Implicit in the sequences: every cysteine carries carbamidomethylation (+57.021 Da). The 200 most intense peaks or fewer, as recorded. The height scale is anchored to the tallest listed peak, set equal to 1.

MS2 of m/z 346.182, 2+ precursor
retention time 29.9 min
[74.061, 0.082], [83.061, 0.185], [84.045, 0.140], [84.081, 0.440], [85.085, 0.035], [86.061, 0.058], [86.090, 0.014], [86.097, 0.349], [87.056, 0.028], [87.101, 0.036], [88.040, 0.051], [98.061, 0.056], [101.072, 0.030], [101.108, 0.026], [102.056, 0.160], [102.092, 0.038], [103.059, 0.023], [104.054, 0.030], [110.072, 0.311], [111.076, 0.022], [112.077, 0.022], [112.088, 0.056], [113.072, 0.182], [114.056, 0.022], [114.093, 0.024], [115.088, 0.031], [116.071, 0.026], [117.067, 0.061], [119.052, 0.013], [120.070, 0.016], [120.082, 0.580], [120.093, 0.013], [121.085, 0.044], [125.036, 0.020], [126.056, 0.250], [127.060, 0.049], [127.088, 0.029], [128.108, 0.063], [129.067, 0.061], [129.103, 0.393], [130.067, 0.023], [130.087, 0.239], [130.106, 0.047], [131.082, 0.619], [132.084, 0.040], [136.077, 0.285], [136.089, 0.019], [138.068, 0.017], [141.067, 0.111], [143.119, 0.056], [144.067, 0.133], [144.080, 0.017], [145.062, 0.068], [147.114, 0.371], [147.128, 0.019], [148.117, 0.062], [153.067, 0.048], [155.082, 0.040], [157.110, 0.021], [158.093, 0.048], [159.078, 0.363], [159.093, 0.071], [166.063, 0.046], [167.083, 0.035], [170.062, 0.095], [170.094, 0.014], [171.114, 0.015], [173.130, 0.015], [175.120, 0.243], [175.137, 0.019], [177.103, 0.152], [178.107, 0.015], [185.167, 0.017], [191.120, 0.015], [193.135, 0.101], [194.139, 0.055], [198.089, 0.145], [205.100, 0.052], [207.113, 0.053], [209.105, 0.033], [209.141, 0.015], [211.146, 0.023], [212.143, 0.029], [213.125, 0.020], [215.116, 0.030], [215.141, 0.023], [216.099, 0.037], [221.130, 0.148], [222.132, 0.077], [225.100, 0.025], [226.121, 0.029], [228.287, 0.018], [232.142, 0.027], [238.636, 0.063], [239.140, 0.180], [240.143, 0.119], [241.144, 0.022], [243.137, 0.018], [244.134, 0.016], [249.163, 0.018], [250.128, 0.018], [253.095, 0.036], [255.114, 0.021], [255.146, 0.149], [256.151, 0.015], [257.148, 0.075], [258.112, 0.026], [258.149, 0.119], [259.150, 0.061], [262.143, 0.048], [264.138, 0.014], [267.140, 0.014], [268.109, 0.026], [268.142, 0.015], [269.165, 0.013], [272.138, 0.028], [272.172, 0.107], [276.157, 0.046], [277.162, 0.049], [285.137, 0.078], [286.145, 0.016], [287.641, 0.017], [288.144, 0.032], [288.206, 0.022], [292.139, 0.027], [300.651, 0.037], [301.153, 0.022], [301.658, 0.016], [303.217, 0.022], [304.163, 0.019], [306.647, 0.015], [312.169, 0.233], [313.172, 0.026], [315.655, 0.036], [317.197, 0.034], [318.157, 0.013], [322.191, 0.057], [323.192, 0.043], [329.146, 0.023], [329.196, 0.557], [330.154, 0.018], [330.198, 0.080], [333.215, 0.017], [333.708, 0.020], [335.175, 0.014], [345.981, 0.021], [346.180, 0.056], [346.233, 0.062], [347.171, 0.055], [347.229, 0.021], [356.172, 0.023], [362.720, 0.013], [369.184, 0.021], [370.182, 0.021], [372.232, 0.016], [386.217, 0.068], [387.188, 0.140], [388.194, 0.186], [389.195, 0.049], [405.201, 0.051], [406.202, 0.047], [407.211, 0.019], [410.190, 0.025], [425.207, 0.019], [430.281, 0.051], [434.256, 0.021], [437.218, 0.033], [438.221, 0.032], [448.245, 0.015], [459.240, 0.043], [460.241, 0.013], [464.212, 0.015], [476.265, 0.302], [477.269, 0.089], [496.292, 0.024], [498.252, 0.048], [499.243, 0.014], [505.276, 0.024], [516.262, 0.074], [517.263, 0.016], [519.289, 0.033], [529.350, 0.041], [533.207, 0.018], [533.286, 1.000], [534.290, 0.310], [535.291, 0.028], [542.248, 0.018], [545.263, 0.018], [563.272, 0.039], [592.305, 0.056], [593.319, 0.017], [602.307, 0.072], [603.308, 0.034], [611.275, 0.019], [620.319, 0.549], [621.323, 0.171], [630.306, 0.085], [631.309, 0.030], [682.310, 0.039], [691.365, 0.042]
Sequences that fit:
  ASGFGPR | 99%
Modifications: none | Molecular formula: C30H46N10O9 | Share of listed intensity explained: 43% | Cleavages seen: 6 of 6 | Organism: Bombyx mori | Observed mass: 690.349 Da
Marked peaks:
175.120	y1
272.172	y2
329.196	y3
476.265	y4
238.636	y4++
533.286	y5
620.319	y6
159.078	b2
216.099	b3
157.110	y1-H2O
158.093	y1-NH3
255.146	y2-NH3
312.169	y3-NH3
459.240	y4-NH3
516.262	y5-NH3
602.307	y6-H2O
141.067	b2-H2O
198.089	b3-H2O
131.082	a2
346.180	p++
117.067	internal-SG-CO
127.088	internal-GP-CO
145.062	internal-SG
155.082	internal-GP
177.103	internal-GF-CO
205.100	internal-GF
112.088	immonium R-NH3
120.082	immonium F
121.085	immonium F isotope
132.084	a2 isotope
178.107	internal-GF-CO isotope
256.151	y2-NH3 isotope
313.172	y3-NH3 isotope
330.198	y3 isotope
460.241	y4-NH3 isotope
477.269	y4 isotope
517.263	y5-NH3 isotope
534.290	y5 isotope
535.291	y5 2nd isotope
603.308	y6-H2O isotope
621.323	y6 isotope
Further peaks fit a co-eluting peptide: AYIKDDSVK (3+, m/z 346.86): y1 147.114, y3 333.215, y4 448.245, y5 563.272, y6 691.365

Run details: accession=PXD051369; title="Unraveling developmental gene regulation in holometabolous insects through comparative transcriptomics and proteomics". Taxon: Bombyx mori. Sample details: material: whole animal; time: egg, freshly laid (white); stage: egg. Cleavage enzyme: trypsin. Spectra from Orbitrap Exploris 480, fragmentation method HCD.